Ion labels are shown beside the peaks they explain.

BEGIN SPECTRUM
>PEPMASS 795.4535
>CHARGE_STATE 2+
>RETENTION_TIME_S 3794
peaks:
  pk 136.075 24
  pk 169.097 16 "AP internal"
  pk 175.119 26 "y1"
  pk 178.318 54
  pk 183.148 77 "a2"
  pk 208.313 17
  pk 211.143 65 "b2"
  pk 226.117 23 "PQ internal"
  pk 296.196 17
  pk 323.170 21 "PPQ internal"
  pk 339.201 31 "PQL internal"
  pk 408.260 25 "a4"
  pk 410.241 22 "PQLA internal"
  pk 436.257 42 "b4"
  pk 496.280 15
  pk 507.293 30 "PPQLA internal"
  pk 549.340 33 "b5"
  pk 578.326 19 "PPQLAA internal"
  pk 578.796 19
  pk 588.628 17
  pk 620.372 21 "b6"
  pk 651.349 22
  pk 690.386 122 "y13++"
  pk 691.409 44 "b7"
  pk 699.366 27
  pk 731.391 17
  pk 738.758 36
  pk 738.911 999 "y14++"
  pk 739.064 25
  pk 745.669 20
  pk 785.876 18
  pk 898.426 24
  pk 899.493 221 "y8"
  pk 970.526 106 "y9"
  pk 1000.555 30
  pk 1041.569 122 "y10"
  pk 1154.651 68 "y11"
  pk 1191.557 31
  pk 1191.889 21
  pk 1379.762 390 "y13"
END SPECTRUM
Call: IPPQLAAPELVQTGR
P(correct): 0.99
Alternatives: none found
Modified residues: none; Molecular formula: C71H120N20O21; Theoretical neutral mass: 1588.8937 Da; Mass error: -0.8 ppm; Backbone bonds with an ion: 7 of 14; Organism: Rhodotorula toruloides; Measured neutral mass: 1588.892 Da; Residues the ladder does not order: P3-Q4, P8-G14

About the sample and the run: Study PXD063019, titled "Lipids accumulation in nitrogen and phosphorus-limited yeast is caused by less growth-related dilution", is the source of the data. The study's record names Yarrowia lipolytica and Rhodotorula toruloides. Sample details: strain: IFO0880; material: cells; method: label-free data-dependent acquisition, Orbitrap Fusion Lumos. Enzyme used for proteolysis: trypsin. Dissociation method: HCD.